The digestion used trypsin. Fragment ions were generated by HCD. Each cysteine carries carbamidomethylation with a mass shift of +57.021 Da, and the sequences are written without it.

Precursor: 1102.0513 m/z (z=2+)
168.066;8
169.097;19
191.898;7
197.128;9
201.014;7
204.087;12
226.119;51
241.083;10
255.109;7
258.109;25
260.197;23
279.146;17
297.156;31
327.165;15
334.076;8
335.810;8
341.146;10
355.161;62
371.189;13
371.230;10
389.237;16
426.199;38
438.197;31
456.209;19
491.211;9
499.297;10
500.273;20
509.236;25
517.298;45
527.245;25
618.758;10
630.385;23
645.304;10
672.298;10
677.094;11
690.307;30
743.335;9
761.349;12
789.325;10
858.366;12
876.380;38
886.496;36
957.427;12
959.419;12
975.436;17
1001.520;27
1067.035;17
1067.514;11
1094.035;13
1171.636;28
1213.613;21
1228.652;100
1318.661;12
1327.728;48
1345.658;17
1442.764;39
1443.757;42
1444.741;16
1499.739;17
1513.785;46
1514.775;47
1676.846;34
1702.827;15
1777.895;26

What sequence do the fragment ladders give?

Charge 2+ and m/z 1102.0513 put the neutral mass of the precursor at 2202.088 Da.

From a start of water plus a proton (19.018), the y ions read from the C-terminal end:
y2 260.197: +241.179 = a gap consistent with K + L/I
y3 389.237: +129.040 = E
y4 517.298: +128.061 = Q
y5 630.385: +113.087 = L/I
y7 886.496: +256.111 = possibly Q + Q
y8 1001.520: +115.024 = D
y10 1171.636: +170.116 = a gap consistent with A + V, or G + L/I
y11 1228.652: +57.016 = G
y12 1327.728: +99.076 = V
y13 1442.764: +115.036 = D
y14 1513.785: +71.021 = A
y15 1676.846: +163.061 = Y
y16 1777.895: +101.049 = T
Interval from the last y ion to the full peptide (MH+): 425.20 = unidentified residues

Beginning at a proton (1.007), read the b ions from the N-terminus:
b2 169.097: +168.090 = a gap consistent with A + P
b3 297.156: +128.059 = Q
b4 426.199: +129.043 = E
b5 527.245: +101.046 = T
b6 690.307: +163.062 = Y
b7 761.349: +71.042 = A
b8 876.380: +115.031 = D
b9 975.436: +99.056 = V

That gives <gap 168.090>QETYADVG<gap 170.116>D<gap 256.111>LQE<gap 241.179>; these steps do not settle the rest. Mass does not tell L from I, so L stands for either.

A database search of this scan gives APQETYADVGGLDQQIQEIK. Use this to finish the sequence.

AP accounts for the 168.090 gap (calc. 168.090).
GL accounts for the 170.116 gap (calc. 170.106).
QQ accounts for the 256.111 gap (calc. 256.117).
IK accounts for the 241.179 gap (calc. 241.179).
Whole peptide: calculated 2202.080 Da, measured 2202.088.

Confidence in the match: high
Ion assignments:
b2+: 169.097
internal PQ: 226.119
internal QE: 258.109
y2+: 260.197
b3-H2O+: 279.146
b3+: 297.156
internal PQE: 355.161
internal IQE: 371.189
y3-H2O+: 371.230
y3+: 389.237
b4+: 426.199
internal PQET: 456.209
y4-NH3+: 500.273
b5-H2O+: 509.236
y4+: 517.298
b5+: 527.245
y5+: 630.385
b6-H2O+: 672.298
b6+: 690.307
b7-H2O+: 743.335
b7+: 761.349
b8-H2O+: 858.366
b8+: 876.380
y7+: 886.496
b9-H2O+: 957.427
b9+: 975.436
y8+: 1001.520
y10+: 1171.636
y11+: 1228.652
y12+: 1327.728
y13+: 1442.764
y13+ iso1: 1443.757
y14+: 1513.785
y15+: 1676.846
y16+: 1777.895